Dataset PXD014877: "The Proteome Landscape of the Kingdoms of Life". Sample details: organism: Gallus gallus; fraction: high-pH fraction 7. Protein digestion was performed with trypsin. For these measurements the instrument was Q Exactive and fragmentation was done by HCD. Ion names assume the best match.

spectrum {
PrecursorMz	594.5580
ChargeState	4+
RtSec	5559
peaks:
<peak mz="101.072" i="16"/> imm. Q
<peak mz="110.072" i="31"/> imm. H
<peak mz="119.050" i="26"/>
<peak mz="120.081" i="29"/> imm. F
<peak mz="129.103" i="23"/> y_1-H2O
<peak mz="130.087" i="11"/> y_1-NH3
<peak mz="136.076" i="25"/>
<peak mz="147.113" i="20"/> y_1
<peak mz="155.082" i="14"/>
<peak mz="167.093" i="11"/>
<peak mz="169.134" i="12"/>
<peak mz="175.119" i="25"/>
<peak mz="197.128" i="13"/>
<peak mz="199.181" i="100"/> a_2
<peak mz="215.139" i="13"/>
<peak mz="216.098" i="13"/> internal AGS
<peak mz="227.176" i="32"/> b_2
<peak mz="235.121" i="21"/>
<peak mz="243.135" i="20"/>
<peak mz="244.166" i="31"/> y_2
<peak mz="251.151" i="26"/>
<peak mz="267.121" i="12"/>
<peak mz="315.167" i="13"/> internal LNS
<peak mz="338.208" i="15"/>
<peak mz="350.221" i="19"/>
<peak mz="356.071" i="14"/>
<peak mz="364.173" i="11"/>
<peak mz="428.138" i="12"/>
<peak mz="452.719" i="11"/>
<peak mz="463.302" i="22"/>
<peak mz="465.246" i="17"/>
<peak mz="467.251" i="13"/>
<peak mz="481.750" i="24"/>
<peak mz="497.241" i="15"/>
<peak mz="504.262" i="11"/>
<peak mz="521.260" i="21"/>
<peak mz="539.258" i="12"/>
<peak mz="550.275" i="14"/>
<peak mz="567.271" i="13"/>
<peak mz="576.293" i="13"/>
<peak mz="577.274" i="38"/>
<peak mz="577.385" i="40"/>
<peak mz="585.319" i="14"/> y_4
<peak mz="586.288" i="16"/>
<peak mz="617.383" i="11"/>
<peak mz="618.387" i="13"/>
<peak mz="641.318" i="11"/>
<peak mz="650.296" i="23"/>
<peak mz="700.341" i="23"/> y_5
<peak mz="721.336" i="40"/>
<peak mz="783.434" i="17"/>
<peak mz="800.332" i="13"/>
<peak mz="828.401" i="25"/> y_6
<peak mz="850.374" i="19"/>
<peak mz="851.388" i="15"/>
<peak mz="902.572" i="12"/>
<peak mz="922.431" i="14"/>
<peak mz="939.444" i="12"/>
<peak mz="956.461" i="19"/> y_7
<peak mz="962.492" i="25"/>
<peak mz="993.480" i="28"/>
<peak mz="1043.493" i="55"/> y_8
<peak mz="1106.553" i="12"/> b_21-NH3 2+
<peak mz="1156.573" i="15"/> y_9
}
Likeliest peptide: IILNSHSPAGSAAISQQDFH[Carbamidomethyl]PK (weak)